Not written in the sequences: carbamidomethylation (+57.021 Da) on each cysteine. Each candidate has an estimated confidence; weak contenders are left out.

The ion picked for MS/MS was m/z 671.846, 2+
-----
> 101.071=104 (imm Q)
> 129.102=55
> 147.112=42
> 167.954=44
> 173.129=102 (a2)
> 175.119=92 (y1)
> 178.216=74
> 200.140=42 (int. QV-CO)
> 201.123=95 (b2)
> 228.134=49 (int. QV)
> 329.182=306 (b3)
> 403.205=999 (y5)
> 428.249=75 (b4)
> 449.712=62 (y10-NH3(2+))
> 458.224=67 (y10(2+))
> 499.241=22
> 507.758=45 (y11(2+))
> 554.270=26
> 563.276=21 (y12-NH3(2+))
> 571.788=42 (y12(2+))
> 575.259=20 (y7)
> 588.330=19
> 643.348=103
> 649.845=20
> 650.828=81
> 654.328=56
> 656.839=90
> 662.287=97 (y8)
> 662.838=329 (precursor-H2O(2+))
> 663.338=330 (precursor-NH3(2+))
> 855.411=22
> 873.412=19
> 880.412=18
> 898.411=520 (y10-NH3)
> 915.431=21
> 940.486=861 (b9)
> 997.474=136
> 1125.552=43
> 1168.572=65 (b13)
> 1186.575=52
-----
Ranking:
#1 SLQVPRSGDGGGGR | almost certain, 99%
Matched intensity: 82%
Bond coverage: 7 of 13
Measured neutral mass: 1341.677 Da
Stretches of unproven order: S1-L2, P5-R6, G8-D9

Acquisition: Sample conditions: run type: standard; material: synthetic tryptic peptide pool. Fragmentation by HCD; spectra measured on Orbitrap Fusion ETD. Material: synthetic peptides.